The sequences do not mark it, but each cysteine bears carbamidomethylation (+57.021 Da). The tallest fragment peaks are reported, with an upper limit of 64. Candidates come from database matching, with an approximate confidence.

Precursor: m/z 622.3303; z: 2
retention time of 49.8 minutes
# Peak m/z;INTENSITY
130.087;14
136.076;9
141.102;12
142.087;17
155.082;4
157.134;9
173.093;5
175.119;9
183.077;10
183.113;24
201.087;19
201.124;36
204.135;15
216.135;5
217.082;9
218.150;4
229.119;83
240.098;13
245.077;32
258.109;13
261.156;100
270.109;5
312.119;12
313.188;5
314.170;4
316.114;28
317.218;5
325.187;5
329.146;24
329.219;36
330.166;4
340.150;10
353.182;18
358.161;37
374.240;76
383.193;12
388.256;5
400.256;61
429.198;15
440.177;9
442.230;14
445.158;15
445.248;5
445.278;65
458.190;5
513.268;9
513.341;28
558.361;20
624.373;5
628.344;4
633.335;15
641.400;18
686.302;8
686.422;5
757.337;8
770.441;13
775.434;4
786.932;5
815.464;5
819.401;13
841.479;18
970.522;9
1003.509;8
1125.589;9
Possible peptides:
* LDEAEQLALKGG	uncertain
* LDEAEQIALKGG	uncertain
These differ only by I and L, which have the same mass.
Observed mass: 1242.646 Da
Labelled peaks (best match):
261.156 → y_3+
229.119 → b_2+
374.240 → y_4+
445.278 → y_5+
358.161 → b_3+
201.124 → a_2+
245.077 → DE internal
316.114 → DEA internal
329.146 → AEQ internal
558.361 → y_6+
201.087 → EA internal
445.158 → DEAE internal
429.198 → b_4+
442.230 → AEQL internal
240.098 → EQ-H2O internal
258.109 → EQ internal
183.077 → EA-H2O internal
340.150 → b_3-H2O+
217.082 → DE-CO internal
686.302 → b_6+
686.422 → y_7+
313.188 → QLA internal
173.093 → EA-CO internal
815.464 → y_8+
458.190 → EAEQ internal
330.166 → a_3+

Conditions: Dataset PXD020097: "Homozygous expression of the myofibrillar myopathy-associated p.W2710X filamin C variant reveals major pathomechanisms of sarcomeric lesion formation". Taxonomy: Mus musculus. The sample: material: soleus muscle fiber sarcoplasm, laser-microdissected; extract: tryptic digest. The peptides come from proteins digested with trypsin. The instrument was Q Exactive.